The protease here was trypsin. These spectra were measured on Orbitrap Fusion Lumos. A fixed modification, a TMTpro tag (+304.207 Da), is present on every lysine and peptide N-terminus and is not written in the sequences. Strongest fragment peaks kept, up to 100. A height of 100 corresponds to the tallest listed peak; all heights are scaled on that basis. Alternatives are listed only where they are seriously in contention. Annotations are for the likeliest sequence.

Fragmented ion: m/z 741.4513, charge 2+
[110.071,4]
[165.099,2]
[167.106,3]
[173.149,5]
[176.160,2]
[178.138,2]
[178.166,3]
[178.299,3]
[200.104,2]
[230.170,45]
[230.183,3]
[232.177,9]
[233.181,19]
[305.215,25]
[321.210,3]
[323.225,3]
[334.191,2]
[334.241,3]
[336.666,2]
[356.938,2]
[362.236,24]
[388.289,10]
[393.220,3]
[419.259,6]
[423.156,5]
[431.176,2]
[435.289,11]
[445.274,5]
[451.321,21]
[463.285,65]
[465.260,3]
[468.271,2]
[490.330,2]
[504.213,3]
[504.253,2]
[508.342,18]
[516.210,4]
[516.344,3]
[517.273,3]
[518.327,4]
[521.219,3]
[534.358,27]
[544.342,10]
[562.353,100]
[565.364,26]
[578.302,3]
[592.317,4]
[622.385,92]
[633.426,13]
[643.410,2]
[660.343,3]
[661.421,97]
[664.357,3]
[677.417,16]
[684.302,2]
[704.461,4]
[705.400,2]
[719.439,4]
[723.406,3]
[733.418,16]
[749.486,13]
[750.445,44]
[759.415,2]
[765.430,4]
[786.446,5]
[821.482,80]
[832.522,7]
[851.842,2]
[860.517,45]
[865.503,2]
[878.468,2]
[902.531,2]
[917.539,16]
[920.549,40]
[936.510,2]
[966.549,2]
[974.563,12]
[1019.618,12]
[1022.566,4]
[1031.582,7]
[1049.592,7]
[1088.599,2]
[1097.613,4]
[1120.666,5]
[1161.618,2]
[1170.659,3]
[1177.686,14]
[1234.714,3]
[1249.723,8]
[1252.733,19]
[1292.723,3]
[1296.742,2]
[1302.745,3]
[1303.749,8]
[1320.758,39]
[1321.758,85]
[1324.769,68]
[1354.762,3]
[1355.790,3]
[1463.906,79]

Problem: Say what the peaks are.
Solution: 451.321 y1 +K, 508.342 y2 +G, 565.364 y3 +G, 622.385 y4 +G, 750.445 y5 +Q, 821.482 y6 +A, 920.549 y7 +V, 1019.618 y8 +V, 1120.666 y9 +T, 362.236 b1 +G, 463.285 b2 +T, 562.353 b3 +V, 661.421 b4 +V, 860.517 b6 +AQ, 917.539 b7 +G, 974.563 b8 +G, 1031.582 b9 +G, 490.330 y2-18, 733.418 y5-17, 445.274 b2-18, 544.342 b3-18, 643.410 b4-18, 334.241 a1, 435.289 a2, 534.358 a3, 633.426 a4, 832.522 a6, 200.104 internal AQ, 305.215 cleaved tag

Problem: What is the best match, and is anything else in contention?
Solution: {"GTVVAQGGGK": 0.99}

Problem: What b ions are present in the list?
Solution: b1, b2, b3, b4, b6, b7, b8 and b9.

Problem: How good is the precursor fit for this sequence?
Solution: From the calculated m/z, 741.4502, an error of +1.5 ppm follows.

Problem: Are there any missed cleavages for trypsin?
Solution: It has none.